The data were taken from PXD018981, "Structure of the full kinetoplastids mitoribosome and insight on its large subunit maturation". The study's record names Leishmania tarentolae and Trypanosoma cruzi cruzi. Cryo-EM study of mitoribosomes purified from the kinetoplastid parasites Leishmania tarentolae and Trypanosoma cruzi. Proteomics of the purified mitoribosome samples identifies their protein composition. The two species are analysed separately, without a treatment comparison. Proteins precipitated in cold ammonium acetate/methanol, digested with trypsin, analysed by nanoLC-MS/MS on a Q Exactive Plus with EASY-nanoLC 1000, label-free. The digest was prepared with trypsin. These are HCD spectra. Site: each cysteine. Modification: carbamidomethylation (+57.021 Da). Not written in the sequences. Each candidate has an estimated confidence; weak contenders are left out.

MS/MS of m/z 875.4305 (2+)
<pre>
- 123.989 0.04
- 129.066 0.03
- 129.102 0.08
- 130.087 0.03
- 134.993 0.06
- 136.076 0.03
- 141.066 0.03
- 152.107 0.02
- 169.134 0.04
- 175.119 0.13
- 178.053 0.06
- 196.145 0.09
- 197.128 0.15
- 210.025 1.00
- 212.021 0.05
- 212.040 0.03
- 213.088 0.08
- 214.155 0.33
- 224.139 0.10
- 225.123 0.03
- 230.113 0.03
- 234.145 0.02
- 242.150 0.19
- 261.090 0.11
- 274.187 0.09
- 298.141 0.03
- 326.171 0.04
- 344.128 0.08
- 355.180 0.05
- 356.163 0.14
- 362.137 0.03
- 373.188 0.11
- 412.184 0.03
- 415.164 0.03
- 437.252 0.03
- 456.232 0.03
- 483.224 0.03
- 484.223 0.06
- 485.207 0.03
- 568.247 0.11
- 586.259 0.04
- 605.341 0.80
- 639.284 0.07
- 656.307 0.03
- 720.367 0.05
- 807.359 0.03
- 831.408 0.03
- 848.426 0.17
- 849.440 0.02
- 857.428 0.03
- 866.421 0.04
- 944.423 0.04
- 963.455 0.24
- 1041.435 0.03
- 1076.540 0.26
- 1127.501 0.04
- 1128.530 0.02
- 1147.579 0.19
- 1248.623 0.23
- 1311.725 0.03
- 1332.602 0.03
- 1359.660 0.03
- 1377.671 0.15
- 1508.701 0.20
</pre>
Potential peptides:
1. QLMETALDQDPAYVR | 99%
Elemental formula: C75H120N20O26S | Error: +3.5 ppm | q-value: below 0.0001 | Source protein: Nudix hydrolase domain-containing protein (LtaPh_3226300, A0A640KVK5) | Organism: Leishmania tarentolae | Neutral mass: 1748.846 Da
Marked peaks: {"605.341": "y5", "214.155": "a2", "1076.540": "y9", "963.455": "y8", "1248.623": "y11", "1508.701": "y13", "1147.579": "y10", "242.150": "b2", "848.426": "y7", "1377.671": "y12", "356.163": "b3-NH3", "175.119": "y1", "373.188": "b3", "261.090": "ME internal", "224.139": "b2-H2O", "274.187": "y2", "344.128": "MET-H2O internal", "213.088": "DP internal", "484.223": "b4-H2O", "720.367": "y6", "355.180": "b3-H2O", "1127.501": "b10-H2O", "586.259": "b5-NH3", "866.421": "prec-H2O^2", "136.076": "immonium Y", "412.184": "QDPA internal", "656.307": "b6-H2O", "831.408": "y7-NH3", "362.137": "MET internal", "1359.660": "y12-H2O", "225.123": "b2-NH3", "485.207": "b4-NH3", "437.252": "y3"}